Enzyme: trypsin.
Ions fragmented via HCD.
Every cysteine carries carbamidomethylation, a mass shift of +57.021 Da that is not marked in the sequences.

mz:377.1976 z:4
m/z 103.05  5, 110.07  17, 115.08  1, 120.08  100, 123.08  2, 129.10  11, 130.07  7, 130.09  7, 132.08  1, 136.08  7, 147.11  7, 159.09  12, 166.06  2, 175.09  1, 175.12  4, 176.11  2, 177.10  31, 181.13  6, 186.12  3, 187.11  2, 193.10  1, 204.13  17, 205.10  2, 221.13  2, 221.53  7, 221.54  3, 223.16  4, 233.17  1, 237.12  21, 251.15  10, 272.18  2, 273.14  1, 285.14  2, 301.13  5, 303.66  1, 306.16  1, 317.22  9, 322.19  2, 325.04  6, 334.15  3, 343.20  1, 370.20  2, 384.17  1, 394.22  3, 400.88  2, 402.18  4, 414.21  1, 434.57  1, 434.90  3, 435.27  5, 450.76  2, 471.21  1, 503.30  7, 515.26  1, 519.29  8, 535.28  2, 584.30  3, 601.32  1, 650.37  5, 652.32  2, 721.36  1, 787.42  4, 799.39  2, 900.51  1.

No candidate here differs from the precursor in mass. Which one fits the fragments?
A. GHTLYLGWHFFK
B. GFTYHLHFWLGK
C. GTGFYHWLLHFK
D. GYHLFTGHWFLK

B.

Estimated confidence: confident, 99%
Fragment annotation: 147.11 -> y1, 204.13 -> y2, 317.22 -> y3, 503.30 -> y4, 650.37 -> y5, 787.42 -> y6, 394.22 -> y6 2+, 900.51 -> y7, 450.76 -> y7 2+, 519.29 -> y8 2+, 400.88 -> y9 3+, 434.57 -> y10 3+, 205.10 -> b2, 129.10 -> y1-H2O, 130.09 -> y1-NH3, 186.12 -> y2-H2O, 187.11 -> y2-NH3, 177.10 -> a2, 223.16 -> internal HL-CO, 251.15 -> internal HL, 273.14 -> internal YH-CO, 285.14 -> internal HF, 301.13 -> internal YH, 306.16 -> internal FW-CO, 334.15 -> internal FW, 384.17 -> internal TYH-H2O, 402.18 -> internal TYH, 414.21 -> internal YHL, 471.21 -> internal HFW, 515.26 -> internal TYHL, 535.28 -> internal HLHF, 584.30 -> internal LHFW, 110.07 -> imm(H), 120.08 -> imm(F), 136.08 -> imm(Y), 159.09 -> imm(W)